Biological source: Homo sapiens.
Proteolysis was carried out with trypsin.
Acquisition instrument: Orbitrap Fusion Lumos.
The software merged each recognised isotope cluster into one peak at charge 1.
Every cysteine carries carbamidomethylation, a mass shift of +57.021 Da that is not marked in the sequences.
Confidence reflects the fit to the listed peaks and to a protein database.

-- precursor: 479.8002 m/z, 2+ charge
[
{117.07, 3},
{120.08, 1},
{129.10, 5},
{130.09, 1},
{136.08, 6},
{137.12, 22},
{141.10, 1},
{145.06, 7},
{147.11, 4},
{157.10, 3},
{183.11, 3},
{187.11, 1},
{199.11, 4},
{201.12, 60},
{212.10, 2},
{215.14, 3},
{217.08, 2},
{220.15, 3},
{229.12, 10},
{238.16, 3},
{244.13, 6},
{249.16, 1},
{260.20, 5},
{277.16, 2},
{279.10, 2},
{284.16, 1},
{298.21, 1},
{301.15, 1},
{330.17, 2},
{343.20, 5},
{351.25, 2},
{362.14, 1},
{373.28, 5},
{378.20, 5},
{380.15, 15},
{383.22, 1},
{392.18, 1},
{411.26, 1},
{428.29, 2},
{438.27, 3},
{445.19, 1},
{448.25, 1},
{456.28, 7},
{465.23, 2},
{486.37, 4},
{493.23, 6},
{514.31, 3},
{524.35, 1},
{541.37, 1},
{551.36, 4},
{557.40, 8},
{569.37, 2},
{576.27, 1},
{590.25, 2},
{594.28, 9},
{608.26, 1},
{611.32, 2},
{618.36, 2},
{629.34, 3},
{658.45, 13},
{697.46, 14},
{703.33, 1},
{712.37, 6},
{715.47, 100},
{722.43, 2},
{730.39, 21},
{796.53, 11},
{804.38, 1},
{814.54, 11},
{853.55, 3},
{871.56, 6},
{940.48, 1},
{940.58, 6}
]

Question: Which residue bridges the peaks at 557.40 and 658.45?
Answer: Spacing 101.05 -> threonine (T), residue mass 101.05.

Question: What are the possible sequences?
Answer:
1) SGVGTALLLK, probability 0.99

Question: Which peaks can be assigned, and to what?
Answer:
715.47,y7
697.46,y7-H2O
658.45,y6
796.53,y8-H2O
814.54,y8
557.40,y5
145.06,b2
871.56,y9
244.13,b3
260.20,y2
373.28,y3
129.10,y1-H2O
343.20,int(GTAL)
147.11,y1
486.37,y4
117.07,a2
157.10,int(GV)
853.55,y9-H2O
298.21,int(ALL)
130.09,y1-NH3
301.15,b4

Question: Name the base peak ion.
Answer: Ion: y7. m/z: 715.47. Corresponds to the last 7 residues (GTALLLK), charge 1+.